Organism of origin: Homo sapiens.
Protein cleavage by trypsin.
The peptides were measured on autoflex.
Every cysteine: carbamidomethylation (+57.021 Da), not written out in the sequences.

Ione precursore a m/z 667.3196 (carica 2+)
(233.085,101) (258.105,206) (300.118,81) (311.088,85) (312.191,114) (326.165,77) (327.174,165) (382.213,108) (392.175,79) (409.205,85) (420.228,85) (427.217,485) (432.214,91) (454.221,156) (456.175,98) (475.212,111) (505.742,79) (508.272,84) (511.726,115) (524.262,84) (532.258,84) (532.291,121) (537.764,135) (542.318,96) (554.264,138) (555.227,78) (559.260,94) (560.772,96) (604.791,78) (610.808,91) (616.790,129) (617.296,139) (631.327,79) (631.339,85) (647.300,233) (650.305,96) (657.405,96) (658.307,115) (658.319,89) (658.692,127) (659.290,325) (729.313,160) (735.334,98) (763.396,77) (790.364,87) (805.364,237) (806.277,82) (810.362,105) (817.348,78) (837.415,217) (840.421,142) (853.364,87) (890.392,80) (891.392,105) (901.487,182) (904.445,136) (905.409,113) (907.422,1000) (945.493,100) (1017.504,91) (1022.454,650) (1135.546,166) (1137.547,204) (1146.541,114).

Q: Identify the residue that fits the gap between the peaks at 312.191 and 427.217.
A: The spacing comes out at 115.026. That corresponds to aspartate (D), residue mass 115.027.

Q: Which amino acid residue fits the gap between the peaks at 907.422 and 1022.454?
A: The difference is 115.032, which corresponds to aspartate (D), residue mass 115.027.

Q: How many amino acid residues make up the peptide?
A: 11 residues in total.

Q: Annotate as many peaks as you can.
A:
432.214,y3 +EQR
647.300,y5 +SQ
810.362,y6 +Y
907.422,y7 +P
454.221,y7^2
1022.454,y8 +D
511.726,y8^2
1135.546,y9 +L
616.790,y10^2 +P
312.191,b3 +TPL
427.217,b4 +D
524.262,b5 +P
890.392,y7-17
559.260,y9-18^2
409.205,b4-18
658.319,parent-18^2
617.296,y10^2 M+1

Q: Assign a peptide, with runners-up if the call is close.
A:
1) TPLDPYSQEQR: firm

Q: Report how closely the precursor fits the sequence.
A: With a calculated m/z of 667.3228, the error comes to -4.8 ppm.